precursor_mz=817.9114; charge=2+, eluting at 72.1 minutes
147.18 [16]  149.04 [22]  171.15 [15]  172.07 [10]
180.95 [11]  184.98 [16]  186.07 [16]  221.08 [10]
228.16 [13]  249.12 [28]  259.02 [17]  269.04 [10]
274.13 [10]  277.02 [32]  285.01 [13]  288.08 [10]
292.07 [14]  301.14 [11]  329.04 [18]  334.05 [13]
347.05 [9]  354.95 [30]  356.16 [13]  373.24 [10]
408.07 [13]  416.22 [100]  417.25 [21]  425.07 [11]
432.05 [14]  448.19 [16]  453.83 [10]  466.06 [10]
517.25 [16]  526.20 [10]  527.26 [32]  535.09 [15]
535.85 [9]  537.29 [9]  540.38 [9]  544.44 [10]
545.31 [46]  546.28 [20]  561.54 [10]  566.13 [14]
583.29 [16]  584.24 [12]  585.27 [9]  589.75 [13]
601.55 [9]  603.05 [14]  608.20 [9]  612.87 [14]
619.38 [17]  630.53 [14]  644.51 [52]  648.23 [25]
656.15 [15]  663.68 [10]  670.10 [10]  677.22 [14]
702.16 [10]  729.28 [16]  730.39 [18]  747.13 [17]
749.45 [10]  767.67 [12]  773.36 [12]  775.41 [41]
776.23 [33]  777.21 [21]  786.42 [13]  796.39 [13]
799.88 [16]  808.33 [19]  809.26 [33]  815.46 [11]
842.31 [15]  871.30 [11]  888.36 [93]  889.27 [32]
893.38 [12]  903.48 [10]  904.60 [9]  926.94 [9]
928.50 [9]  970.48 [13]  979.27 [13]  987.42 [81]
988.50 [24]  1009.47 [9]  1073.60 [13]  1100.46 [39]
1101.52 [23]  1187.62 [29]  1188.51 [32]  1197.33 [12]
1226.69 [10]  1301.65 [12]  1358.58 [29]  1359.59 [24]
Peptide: M[+15.9949]EGNSLVLMVEPTAK - 99%
Modifications: oxidation on M1 | Chemical formula: C69H119N17O24S2 | Cleavages seen: 11 of 14 | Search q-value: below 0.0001 | From protein: Translation initiation factor IF-3 (infC, D6GPX8) | Order taken from the database: M1-E2, P12-A14
Peak assignments: [(147.18, "y_1"), (249.12, "a_2"), (259.02, "b_2-H2O"), (277.02, "b_2"), (301.14, "y_3-H2O"), (334.05, "b_3"), (416.22, "y_4"), (417.25, "y_4 isotope"), (448.19, "b_4"), (517.25, "b_5-H2O"), (527.26, "y_5-H2O"), (535.09, "b_5"), (545.31, "y_5"), (546.28, "y_5 isotope"), (644.51, "y_6"), (648.23, "b_6"), (729.28, "b_7-H2O"), (747.13, "b_7"), (775.41, "y_7"), (809.26, "precursor-H2O²⁺"), (842.31, "b_8-H2O"), (888.36, "y_8"), (889.27, "y_8 isotope"), (970.48, "y_9-NH3"), (987.42, "y_9"), (988.50, "y_9 isotope"), (1100.46, "y_10"), (1101.52, "y_10 isotope"), (1187.62, "y_11"), (1301.65, "y_12"), (1358.58, "y_13"), (1359.59, "y_13 isotope")]

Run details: The biological material was derived from Filifactor alocis. Sample details: material: cells; medium: fastidious anaerobe agar; time: 3 days; extract: tryptic digest (PreOmics iST). The sample was digested using trypsin. Mass spectrometer Orbitrap Fusion, fragmentation HCD. Fragment m/z values are accurate only to about 0.5.